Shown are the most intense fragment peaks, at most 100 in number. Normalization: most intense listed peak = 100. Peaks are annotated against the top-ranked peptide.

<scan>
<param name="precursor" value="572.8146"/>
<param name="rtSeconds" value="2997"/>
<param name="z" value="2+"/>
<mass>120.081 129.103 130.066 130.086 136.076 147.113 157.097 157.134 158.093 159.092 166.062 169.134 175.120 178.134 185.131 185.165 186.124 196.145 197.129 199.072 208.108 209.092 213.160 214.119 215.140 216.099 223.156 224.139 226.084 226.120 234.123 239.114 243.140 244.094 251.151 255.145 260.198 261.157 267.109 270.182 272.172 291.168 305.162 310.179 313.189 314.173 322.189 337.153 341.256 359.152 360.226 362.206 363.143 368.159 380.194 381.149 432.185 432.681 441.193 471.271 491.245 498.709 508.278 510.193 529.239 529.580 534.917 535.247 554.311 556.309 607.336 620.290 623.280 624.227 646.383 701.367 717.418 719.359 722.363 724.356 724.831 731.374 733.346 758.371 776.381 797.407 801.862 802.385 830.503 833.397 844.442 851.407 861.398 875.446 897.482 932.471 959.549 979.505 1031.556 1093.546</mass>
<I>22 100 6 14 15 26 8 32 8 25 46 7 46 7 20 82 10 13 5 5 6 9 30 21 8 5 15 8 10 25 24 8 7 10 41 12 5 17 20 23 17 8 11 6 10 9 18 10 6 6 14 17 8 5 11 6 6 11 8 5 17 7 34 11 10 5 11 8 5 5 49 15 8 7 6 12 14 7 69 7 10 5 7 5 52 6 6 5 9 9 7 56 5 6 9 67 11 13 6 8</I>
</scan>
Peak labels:
147.113 y1
291.168 y3
362.206 y4
491.245 y5
620.290 y6
719.359 y7
776.381 y8
875.446 y9
932.471 y10
213.160 b2
270.182 b3
129.103 y1-H2O
130.086 y1-NH3
758.371 y8-H2O
185.165 a2
214.119 int GVG
216.099 int AGS
313.189 int VGVG
Proposed peptides: {"LVGVGVEEAGSK": 0.99}
Molecular formula: C49H85N13O18
Precursor mass error: +1.0 ppm
Share of listed intensity explained: 32%
Bond coverage: 9 of 11
Residues the ladder does not order: L1-V2, G10-S11
Likely interfering peptide: IHENENKEDVWFR [z=3] - y1 175.120, b2 251.151, y2 322.189, b3 380.194, y4 607.336, b5 623.280, y5 722.363, y6 851.407, y7 979.505, y8 1093.546

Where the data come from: Sample source (organism): Bombyx mori. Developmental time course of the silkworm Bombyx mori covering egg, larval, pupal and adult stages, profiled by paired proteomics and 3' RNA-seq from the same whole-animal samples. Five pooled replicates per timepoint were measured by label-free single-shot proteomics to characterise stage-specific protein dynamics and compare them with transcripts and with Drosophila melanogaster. Proteins were digested with trypsin. The mass spectrometer used was Orbitrap Exploris 480, with HCD as the fragmentation method.